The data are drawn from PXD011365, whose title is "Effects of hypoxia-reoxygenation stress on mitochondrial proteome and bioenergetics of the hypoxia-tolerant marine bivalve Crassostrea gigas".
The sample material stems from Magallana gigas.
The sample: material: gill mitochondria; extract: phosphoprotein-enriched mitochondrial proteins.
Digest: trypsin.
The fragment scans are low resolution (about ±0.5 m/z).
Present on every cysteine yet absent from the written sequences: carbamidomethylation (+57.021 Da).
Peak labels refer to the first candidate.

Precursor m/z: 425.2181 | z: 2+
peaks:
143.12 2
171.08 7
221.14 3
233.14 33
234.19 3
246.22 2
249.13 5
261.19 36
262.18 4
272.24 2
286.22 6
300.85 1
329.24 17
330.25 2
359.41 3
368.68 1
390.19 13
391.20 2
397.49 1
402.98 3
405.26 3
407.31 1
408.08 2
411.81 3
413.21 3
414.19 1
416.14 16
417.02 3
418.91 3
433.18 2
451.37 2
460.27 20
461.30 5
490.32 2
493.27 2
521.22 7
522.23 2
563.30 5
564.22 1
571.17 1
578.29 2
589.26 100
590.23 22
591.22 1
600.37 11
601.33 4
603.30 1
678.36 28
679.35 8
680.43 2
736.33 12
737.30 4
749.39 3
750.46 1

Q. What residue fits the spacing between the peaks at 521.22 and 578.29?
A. Measured gap 57.07 versus residue mass 57.02: a match to glycine (G).

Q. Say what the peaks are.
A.
y2: 272.24
y3: 329.24
y4: 460.27
y5: 589.26
y6: 736.33
b2: 261.19
b3: 390.19
b4: 521.22
b5: 578.29
a2: 233.14
precursor-H2O++: 416.14
b3 iso1: 391.20
y4 iso1: 461.30
b4 iso1: 522.23
y5 iso1: 590.23
y6 iso1: 737.30

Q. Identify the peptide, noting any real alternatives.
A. IFEMGPR - 99%

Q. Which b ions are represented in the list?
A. b2, b3, b4 and b5.

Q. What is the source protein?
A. Proteasome subunit beta (A0A8W8MB27), residues 42 to 48; the same sequence is also encoded elsewhere (other genes: 1).

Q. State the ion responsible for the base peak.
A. It is y5 at m/z 589.26: the last 5 residues (EMGPR), charge 1+.